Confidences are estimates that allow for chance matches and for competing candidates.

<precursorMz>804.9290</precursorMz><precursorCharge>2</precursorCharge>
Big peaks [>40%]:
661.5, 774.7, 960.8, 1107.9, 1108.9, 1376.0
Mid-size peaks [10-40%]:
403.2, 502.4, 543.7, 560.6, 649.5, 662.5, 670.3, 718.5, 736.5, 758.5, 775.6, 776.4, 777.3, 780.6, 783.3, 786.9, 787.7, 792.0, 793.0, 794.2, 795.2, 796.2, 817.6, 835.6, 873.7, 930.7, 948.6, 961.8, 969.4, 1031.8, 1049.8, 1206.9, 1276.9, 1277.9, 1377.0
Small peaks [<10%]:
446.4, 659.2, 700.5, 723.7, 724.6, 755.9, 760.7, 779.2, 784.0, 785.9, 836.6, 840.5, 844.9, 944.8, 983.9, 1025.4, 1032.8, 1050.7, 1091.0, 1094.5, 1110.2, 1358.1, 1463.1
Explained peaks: 446.4 y4 | 560.6 y5 | 661.5 y6 | 774.7 y7 | 873.7 y8 | 960.8 y9 | 1107.9 y10 | 1206.9 y11 | 1277.9 y12 | 403.2 b4 | 502.4 b5 | 649.5 b6 | 736.5 b7 | 835.6 b8 | 948.6 b9 | 1049.8 b10 | 1276.9 b12 | 1376.0 b13 | 1091.0 y10-NH3 | 718.5 b7-H2O | 817.6 b8-H2O | 930.7 b9-H2O | 1031.8 b10-H2O | 796.2 precursor-H2O^2 | 662.5 y6 isotope | 775.6 y7 isotope | 836.6 b8 isotope | 961.8 y9 isotope | 1032.8 b10-H2O isotope | 1050.7 b10 isotope | 1108.9 y10 isotope | 1377.0 b13 isotope
Putative peptide: DSEAVFSVITNLVSK (99%)
Mass error: +1.7 ppm
Share of listed intensity explained: 68%
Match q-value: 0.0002
Neutral mass: 1607.843 Da
Residues the ladder does not order: D1-E3, S14-K15

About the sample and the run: Sample origin: Selaginella moellendorffii. The sample: run type: fraction series; material: green tissue; extract: native protein extract, size exclusion chromatography; fraction: SEC fraction 05. Digestion was done with trypsin. The mass spectrometer was Orbitrap Fusion Lumos. Fragment masses are of low resolution, good to about 0.5 m/z.